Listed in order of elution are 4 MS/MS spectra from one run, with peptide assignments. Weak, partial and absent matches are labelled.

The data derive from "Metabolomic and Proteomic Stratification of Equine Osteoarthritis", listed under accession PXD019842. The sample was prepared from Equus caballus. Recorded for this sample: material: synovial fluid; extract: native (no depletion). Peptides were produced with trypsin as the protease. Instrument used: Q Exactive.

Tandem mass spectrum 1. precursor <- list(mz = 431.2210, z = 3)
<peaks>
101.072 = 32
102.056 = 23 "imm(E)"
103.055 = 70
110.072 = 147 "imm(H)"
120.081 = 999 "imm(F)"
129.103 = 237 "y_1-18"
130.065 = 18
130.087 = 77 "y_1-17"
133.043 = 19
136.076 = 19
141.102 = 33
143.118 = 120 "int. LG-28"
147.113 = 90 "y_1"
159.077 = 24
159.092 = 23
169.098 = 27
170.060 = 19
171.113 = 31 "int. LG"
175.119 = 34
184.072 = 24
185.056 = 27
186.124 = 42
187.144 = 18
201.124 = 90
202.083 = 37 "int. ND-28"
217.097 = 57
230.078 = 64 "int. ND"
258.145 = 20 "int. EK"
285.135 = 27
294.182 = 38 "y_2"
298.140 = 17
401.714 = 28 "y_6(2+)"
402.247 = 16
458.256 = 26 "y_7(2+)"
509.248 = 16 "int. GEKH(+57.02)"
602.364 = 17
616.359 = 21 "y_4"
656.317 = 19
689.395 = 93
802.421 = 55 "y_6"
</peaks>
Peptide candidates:
#1 FNDLGEKH(+57.02)FK (confidence 50%)
#2 FNDLGEK(+57.02)HFK (confidence 20%)

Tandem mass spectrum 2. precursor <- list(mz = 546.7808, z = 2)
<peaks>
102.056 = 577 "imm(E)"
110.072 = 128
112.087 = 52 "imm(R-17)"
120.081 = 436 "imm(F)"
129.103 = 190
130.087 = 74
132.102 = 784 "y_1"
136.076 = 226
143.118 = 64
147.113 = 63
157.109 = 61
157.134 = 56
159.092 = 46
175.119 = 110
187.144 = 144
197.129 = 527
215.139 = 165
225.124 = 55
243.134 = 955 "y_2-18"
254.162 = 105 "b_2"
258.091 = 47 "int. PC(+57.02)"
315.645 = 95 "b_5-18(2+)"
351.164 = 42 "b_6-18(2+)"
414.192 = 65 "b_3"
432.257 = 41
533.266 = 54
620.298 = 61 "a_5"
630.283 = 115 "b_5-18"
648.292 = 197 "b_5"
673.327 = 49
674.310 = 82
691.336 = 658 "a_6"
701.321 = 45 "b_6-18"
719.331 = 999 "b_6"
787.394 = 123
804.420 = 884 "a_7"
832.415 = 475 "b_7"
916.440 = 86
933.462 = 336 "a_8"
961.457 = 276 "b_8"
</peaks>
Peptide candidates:
#1 RPC(+57.02)FSALEL (confidence 99%)

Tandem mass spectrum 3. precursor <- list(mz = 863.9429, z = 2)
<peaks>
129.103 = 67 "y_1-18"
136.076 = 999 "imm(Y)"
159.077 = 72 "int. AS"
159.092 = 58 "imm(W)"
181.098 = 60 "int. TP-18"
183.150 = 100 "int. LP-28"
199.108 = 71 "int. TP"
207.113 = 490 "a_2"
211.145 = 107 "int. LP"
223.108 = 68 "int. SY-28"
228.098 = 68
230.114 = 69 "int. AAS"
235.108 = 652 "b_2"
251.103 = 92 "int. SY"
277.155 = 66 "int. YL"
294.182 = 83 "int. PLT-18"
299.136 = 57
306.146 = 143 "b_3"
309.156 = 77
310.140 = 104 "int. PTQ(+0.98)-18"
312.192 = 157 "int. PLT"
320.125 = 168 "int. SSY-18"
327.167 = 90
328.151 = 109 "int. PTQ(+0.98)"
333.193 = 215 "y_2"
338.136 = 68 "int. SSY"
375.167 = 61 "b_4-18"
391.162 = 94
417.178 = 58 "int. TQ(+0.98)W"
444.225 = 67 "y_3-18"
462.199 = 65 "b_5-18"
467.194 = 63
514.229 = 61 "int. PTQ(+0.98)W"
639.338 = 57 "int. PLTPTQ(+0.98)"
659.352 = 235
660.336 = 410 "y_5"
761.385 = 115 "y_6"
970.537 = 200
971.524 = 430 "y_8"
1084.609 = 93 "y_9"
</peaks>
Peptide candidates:
#1 YAASSYLPLTPTQ(+0.98)WK (confidence 90%)

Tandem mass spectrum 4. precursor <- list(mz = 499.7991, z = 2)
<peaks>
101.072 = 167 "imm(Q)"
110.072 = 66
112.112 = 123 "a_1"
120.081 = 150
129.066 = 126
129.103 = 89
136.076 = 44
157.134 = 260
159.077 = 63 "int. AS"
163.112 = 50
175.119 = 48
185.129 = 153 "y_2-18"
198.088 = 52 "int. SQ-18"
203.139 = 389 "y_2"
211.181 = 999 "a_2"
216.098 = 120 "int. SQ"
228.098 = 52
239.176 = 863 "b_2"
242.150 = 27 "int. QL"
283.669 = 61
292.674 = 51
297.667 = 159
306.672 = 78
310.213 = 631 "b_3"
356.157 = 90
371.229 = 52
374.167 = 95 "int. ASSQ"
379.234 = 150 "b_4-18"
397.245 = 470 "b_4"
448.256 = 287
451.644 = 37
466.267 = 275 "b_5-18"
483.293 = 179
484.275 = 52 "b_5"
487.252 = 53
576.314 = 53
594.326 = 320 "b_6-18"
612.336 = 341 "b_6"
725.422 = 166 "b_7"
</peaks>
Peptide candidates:
#1 (+26.02)-LVASSQLALA (confidence 90%)